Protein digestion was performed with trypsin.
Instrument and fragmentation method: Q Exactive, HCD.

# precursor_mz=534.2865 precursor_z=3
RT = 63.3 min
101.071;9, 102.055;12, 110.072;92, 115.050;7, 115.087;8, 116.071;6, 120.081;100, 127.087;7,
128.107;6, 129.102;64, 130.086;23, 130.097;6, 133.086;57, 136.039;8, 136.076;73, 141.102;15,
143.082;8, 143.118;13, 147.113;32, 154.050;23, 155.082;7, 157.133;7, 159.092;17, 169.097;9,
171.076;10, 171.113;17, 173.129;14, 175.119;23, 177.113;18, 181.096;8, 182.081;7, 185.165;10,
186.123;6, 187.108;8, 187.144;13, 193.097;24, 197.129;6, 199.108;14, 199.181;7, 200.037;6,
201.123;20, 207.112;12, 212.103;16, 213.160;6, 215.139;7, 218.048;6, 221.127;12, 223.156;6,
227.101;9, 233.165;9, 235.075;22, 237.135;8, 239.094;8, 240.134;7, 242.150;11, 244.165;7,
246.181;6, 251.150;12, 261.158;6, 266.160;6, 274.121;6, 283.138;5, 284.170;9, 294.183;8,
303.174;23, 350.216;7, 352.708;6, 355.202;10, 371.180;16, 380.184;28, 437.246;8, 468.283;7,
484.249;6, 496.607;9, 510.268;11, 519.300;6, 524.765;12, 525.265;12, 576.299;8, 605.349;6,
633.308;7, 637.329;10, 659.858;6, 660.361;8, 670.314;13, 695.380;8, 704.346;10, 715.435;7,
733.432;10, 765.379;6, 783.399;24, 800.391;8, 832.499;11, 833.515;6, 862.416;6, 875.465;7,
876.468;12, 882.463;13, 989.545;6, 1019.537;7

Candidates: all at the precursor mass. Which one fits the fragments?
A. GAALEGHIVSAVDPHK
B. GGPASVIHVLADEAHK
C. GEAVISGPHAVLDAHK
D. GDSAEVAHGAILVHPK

B, which is GGPASVIHVLADEAHK. b and y ions that find a matching peak: 2 for A, 13 for B, 2 for C and 2 for D.

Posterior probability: 0.99
Fragment assignments:
y1+	147.113
y2+	284.170
y4+	484.249
y6+	670.314
y7+	783.399
y8+	882.463
y9+	1019.537
y9++	510.268
y12++	659.858
y13++	695.380
b2+	115.050
b3+	212.103
b4+	283.138
y1-H2O+	129.102
y1-NH3+	130.086
y2-H2O+	266.160
y7-H2O+	765.379
internal VIH	350.216
internal PASVI	468.283
imm. E	102.055
imm. H	110.072
y12++ M+1	660.361